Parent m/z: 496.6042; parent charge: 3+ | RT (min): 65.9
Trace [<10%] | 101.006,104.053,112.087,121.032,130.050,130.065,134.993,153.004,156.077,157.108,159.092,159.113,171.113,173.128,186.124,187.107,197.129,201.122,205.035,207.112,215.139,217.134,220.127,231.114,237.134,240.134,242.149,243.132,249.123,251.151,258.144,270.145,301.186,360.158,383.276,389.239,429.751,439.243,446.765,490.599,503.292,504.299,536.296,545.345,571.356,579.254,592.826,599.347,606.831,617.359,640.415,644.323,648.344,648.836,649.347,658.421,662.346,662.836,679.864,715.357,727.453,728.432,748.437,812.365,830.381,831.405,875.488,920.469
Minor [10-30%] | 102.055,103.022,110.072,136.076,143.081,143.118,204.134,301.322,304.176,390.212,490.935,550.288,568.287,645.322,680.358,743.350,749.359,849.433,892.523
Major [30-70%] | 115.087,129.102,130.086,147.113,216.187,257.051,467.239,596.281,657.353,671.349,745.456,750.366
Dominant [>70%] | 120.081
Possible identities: {"RFYEFSIRLEK": "99%"}
Modifications: none; Calculated monoisotopic mass: 1486.7932 Da; Precursor mass error: -1.7 ppm; Share of listed intensity explained: 55%; Cleavages seen: 9 of 10; From protein: CYFIP-related Rac1 interactor A (Cyria, Q8BHZ0); Protein's organism: Mus musculus
Matched peaks: 147.113: y1; 389.239: y3; 545.345: y4; 658.421: y5; 745.456: y6; 892.523: y7; 446.765: y7 2+; 304.176: b2; 467.239: b3; 596.281: b4; 743.350: b5; 830.381: b6; 550.288: b8 2+; 606.831: b9 2+; 671.349: b10 2+; 129.102: y1-H2O; 130.086: y1-NH3; 258.144: y2-H2O; 640.415: y5-H2O; 728.432: y6-NH3; 657.353: y10-H2O 2+; 579.254: b4-NH3; 812.365: b6-H2O; 662.346: b10-H2O 2+; 662.836: b10-NH3 2+; 439.243: a3; 568.287: a4; 715.357: a5; 490.599: parent-H2O 3+; 173.128: internal-SI-CO; 201.122: internal-SI; 215.139: internal-LE-CO; 243.132: internal-LE; 383.276: internal-IRL; 102.055: Imm-E; 112.087: Imm-R-NH3; 120.081: Imm-F; 136.076: Imm-Y; 490.935: parent-H2O 3+ iso1

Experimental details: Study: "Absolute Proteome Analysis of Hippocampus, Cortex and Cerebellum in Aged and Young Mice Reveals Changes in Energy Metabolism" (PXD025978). This one is from Mus musculus. Conditions of this sample: strain: C57BL/10J; extract: SDS lysate, MED FASP LysC and trypsin digest. Enzyme: trypsin. Instrument: Q Exactive HF; fragmentation: HCD.